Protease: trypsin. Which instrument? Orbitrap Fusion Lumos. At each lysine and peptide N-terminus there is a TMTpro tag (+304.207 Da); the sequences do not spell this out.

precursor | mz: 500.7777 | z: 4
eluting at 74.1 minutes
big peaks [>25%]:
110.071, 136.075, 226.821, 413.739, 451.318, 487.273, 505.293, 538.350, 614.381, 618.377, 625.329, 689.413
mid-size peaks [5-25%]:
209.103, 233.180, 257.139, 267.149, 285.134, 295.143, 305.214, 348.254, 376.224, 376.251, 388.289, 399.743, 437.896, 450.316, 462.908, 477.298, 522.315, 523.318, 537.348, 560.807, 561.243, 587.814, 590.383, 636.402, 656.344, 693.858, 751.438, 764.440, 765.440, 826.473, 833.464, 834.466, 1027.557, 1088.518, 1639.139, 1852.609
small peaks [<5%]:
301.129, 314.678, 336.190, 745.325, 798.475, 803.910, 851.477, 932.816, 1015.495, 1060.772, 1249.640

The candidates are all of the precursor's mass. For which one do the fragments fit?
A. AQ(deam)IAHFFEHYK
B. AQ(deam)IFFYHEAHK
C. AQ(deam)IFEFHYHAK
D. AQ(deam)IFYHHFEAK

A, that is, AQ(deam)IAHFFEHYK. Matches (b and y ions) = 20 for A, 5 for B, 5 for C and 7 for D.

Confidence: near certain
Fragment ions:
110.071	imm(H)
136.075	imm(Y)
209.103	internal-AH
257.139	internal-HF-CO
267.149	internal-FF-CO
285.134	internal-HF
295.143	internal-FF
301.129	internal-HY
305.214	whole tag
348.254	a(1)
376.224	y(3)++
376.251	b(1)
413.739	b(5)++
437.896	y(7)+++
451.318	y(1)
462.908	b(9)+++
477.298	a(2)
487.273	b(6)++
505.293	b(2)
560.807	b(7)++
561.243	internal-HFFE
587.814	y(6)++
590.383	a(3)
614.381	y(2)
618.377	b(3)
625.329	b(8)++
656.344	y(7)++
689.413	b(4)
693.858	b(9)++
751.438	y(3)
798.475	a(5)
826.473	b(5)
1027.557	y(5)
1249.640	b(8)